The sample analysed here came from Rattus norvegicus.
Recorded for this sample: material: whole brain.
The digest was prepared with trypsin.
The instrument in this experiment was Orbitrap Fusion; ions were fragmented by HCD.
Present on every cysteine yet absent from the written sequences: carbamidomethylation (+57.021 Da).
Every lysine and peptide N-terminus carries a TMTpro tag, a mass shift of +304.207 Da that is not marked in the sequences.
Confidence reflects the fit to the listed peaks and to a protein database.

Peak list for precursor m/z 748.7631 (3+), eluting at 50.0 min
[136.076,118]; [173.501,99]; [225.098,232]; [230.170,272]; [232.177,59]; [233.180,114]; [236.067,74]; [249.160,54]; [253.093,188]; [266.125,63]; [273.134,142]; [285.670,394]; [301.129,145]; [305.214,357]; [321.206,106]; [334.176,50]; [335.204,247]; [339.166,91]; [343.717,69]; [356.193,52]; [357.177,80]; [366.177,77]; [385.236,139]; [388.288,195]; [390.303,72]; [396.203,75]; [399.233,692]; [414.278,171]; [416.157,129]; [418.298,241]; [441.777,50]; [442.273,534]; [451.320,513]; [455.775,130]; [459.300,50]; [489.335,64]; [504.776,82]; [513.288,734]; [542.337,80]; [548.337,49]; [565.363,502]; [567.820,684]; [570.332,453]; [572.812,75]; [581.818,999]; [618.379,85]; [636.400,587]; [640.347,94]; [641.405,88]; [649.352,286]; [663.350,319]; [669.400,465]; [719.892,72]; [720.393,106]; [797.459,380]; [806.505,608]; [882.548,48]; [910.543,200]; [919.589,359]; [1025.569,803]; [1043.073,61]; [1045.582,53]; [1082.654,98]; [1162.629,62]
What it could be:
1. HQVQIDHYLGLANK - firm
Modifications: only the fixed ones
Molecular formula: C89[13C]14H164N24[15N]4O27
Precursor mass error: +0.1 ppm
Explained intensity: 78%
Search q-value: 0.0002
Source protein: Reticulon-4 (Rtn4, Q9JK11)
Protein positions: 1129-1142
Species: Rattus norvegicus
Observed mass: 2243.267 Da
Peak identities:
- 581.818: b7++
- 1025.569: b6
- 513.288: b6++
- 399.233: b4++
- 806.505: y5
- 636.400: y3
- 442.273: b1
- 451.320: y1
- 565.363: y2
- 669.400: b3
- 570.332: b2
- 285.670: b2++
- 797.459: b4
- 919.589: y6
- 305.214: tag ion
- 663.350: b8++
- 335.204: b3++
- 225.098: int(DH-CO)
- 910.543: b5
- 253.093: int(DH)
- 414.278: a1
- 301.129: int(HY)
- 273.134: int(HY-CO)
- 455.775: b5++
- 416.157: int(DHY)
- 136.076: Imm-Y
- 720.393: b9++ isotope
- 1082.654: y7
- 641.405: a3
- 504.776: b6-NH3++
- 357.177: int(QID)
- 542.337: a2
- 366.177: int(IDH)
- 572.812: b7-H2O++
- 719.892: b9++
- 1162.629: b7
- 356.193: int(QVQ)
- 334.176: int(YLG)
- 548.337: y2-NH3
- 882.548: a5